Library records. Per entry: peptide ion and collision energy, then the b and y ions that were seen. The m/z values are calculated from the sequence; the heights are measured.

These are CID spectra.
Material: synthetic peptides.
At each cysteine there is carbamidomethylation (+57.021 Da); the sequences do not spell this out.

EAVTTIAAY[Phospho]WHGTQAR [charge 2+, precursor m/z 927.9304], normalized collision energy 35
mz[1680.742] = 0.03 (b_15)
mz[1609.705] = 0.02 (b_14)
mz[1555.705] = 0.07 (y_13)
mz[1481.646] = 0.02 (b_13)
mz[1454.658] = 0.07 (y_12)
mz[1380.598] = 0.05 (b_12)
mz[1353.610] = 0.19 (y_11)
mz[1323.577] = 0.13 (b_11)
mz[1240.526] = 1.00 (y_10)
mz[1186.518] = 0.03 (b_10)
mz[1169.489] = 0.59 (y_9)
mz[1098.452] = 0.46 (y_8)
mz[1000.439] = 0.06 (b_9)
mz[863.409] = 0.17 (y_15^2+)
mz[855.422] = 0.52 (y_7)
mz[840.875] = 0.02 (b_15^2+)
mz[827.891] = 0.12 (y_14^2+)
mz[805.356] = 0.03 (b_14^2+)
mz[778.356] = 0.38 (y_13^2+)
mz[757.409] = 0.03 (b_8)
mz[741.327] = 0.03 (b_13^2+)
mz[727.832] = 0.18 (y_12^2+)
mz[690.803] = 0.02 (b_12^2+)
mz[686.372] = 0.04 (b_7)
mz[677.309] = 0.06 (y_11^2+)
mz[669.343] = 0.30 (y_6)
mz[620.767] = 0.07 (y_10^2+)
mz[615.335] = 0.03 (b_6)
mz[585.248] = 0.03 (y_9^2+)
mz[549.729] = 0.01 (y_8^2+)
mz[532.284] = 0.36 (y_5)
mz[502.251] = 0.02 (b_5)
mz[475.262] = 0.07 (y_4)
mz[401.203] = 0.01 (b_4)
mz[374.215] = 0.03 (y_3)

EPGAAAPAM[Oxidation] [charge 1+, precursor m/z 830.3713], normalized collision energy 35
mz[665.325] = 0.07 (b_8)
mz[604.276] = 0.09 (y_7)
mz[594.288] = 0.01 (b_7)
mz[497.235] = 0.29 (b_6)
mz[476.217] = 0.04 (y_5)
mz[426.198] = 0.01 (b_5)
mz[405.180] = 0.22 (y_4)
mz[334.143] = 1.00 (y_3)
mz[237.090] = 0.01 (y_2)

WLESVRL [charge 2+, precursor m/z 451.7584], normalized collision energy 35
mz[771.415] = 0.07 (b_6)
mz[716.430] = 0.07 (y_6)
mz[603.346] = 1.00 (y_5)
mz[516.245] = 0.02 (b_4)
mz[474.303] = 0.18 (y_4)
mz[429.213] = 0.13 (b_3)
mz[387.271] = 0.11 (y_3)
mz[386.211] = 0.22 (b_6^2+)
mz[300.171] = 0.36 (b_2)
mz[288.203] = 0.09 (y_2)
mz[237.655] = 0.02 (y_4^2+)
mz[132.102] = 0.02 (y_1)

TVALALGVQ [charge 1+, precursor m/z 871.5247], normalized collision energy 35
mz[725.456] = 1.00 (b_8)
mz[671.409] = 0.08 (y_7)
mz[626.387] = 0.37 (b_7)
mz[600.372] = 0.08 (y_6)
mz[569.366] = 0.19 (b_6)
mz[487.287] = 0.05 (y_5)
mz[456.282] = 0.06 (b_5)
mz[416.250] = 0.19 (y_4)

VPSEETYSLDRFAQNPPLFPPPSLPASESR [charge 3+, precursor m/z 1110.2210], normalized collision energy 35
mz[1737.808] = 0.17 (b_15)
mz[1623.765] = 0.04 (b_14)
mz[1591.848] = 0.05 (y_15)
mz[1566.767] = 0.01 (y_28^2+)
mz[1495.706] = 0.07 (b_13)
mz[1494.795] = 0.06 (y_14)
mz[1458.730] = 0.01 (y_26^2+)
mz[1424.669] = 0.02 (b_12)
mz[1397.742] = 0.02 (y_13)
mz[1394.209] = 0.02 (y_25^2+)
mz[1343.685] = 0.03 (y_24^2+)
mz[1342.174] = 0.04 (b_24^2+)
mz[1285.632] = 0.08 (b_23^2+)
mz[1284.658] = 0.12 (y_12)
mz[1277.601] = 0.02 (b_11)
mz[1262.153] = 0.04 (y_23^2+)
mz[1218.637] = 0.02 (y_22^2+)
mz[1162.095] = 0.02 (y_21^2+)
mz[1145.063] = 0.04 (b_20^2+)
mz[1137.590] = 1.00 (y_11)
mz[1096.537] = 0.54 (b_19^2+)
mz[1040.537] = 0.13 (y_10)
mz[1026.531] = 0.01 (y_19^2+)
mz[1023.002] = 0.09 (b_18^2+)
mz[1006.473] = 0.01 (b_9)
mz[966.460] = 0.03 (b_17^2+)
mz[943.484] = 0.08 (y_9)
mz[917.934] = 0.05 (b_16^2+)
mz[869.408] = 0.08 (b_15^2+)
mz[853.449] = 0.03 (y_16^2+)
mz[846.432] = 0.03 (y_8)
mz[812.386] = 0.01 (b_14^2+)
mz[796.428] = 0.55 (y_15^2+)
mz[759.400] = 0.01 (y_7)
mz[646.315] = 0.08 (y_6)
mz[643.293] = 0.03 (b_6)
mz[569.299] = 0.27 (y_11^2+)
mz[520.772] = 0.04 (y_10^2+)
mz[472.246] = 0.01 (y_9^2+)

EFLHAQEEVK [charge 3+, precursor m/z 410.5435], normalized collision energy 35
mz[598.298] = 0.02 (b_5)
mz[504.266] = 0.17 (y_4)
mz[492.725] = 0.01 (b_8^2+)
mz[477.256] = 0.13 (y_8^2+)
mz[420.714] = 1.00 (y_7^2+)
mz[375.224] = 0.04 (y_3)
mz[352.185] = 0.23 (y_6^2+)
mz[316.666] = 0.02 (y_5^2+)
mz[252.637] = 0.01 (y_4^2+)
mz[246.181] = 0.03 (y_2)
mz[147.113] = 0.01 (y_1)

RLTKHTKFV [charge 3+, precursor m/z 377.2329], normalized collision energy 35
mz[631.356] = 0.08 (y_5)
mz[506.806] = 0.30 (b_8^2+)
mz[499.335] = 0.56 (b_4)
mz[494.297] = 0.11 (y_4)
mz[433.272] = 0.14 (b_7^2+)
mz[393.250] = 0.01 (y_3)
mz[371.240] = 1.00 (b_3)
mz[369.224] = 0.02 (b_6^2+)
mz[316.182] = 0.56 (y_5^2+)
mz[270.192] = 0.04 (b_2)
mz[265.155] = 0.05 (y_2)
mz[250.171] = 0.08 (b_4^2+)
mz[118.086] = 0.02 (y_1)

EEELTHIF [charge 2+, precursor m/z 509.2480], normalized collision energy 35
mz[852.410] = 0.16 (b_7)
mz[759.404] = 0.16 (y_6)
mz[739.326] = 0.04 (b_6)
mz[630.361] = 0.42 (y_5)
mz[517.277] = 1.00 (y_4)
mz[501.219] = 0.67 (b_4)
mz[444.727] = 0.07 (y_7^2+)
mz[426.709] = 0.58 (b_7^2+)
mz[416.229] = 0.44 (y_3)
mz[388.135] = 0.02 (b_3)
mz[380.205] = 0.11 (y_6^2+)
mz[370.167] = 0.51 (b_6^2+)
mz[279.170] = 0.18 (y_2)
mz[259.092] = 0.04 (b_2)
mz[166.086] = 0.51 (y_1)